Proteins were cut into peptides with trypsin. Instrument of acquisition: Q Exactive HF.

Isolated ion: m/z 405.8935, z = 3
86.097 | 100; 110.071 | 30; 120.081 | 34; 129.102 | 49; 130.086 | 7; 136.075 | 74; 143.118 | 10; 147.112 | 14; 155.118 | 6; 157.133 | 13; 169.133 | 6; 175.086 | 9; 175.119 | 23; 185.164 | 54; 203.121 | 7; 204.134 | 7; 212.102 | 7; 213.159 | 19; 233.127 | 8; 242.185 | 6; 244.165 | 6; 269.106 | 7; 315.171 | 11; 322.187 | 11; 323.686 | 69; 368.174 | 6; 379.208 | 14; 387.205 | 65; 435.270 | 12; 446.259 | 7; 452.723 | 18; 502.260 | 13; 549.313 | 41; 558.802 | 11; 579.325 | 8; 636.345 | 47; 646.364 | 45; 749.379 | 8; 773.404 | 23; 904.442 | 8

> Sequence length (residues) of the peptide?
Residues: 11.

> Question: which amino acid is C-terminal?
R, arginine.

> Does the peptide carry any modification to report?
No, none.

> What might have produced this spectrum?
VLVMHGGLFSR 99%

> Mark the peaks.
- 175.119: y1
- 579.325: y5
- 636.345: y6
- 773.404: y7
- 387.205: y7(2+)
- 904.442: y8
- 452.723: y8(2+)
- 502.260: y9(2+)
- 558.802: y10(2+)
- 213.159: b2
- 185.164: a2
- 269.106: int MH
- 368.174: int VMH
- 86.097: L/I immonium
- 110.071: H immonium
- 120.081: F immonium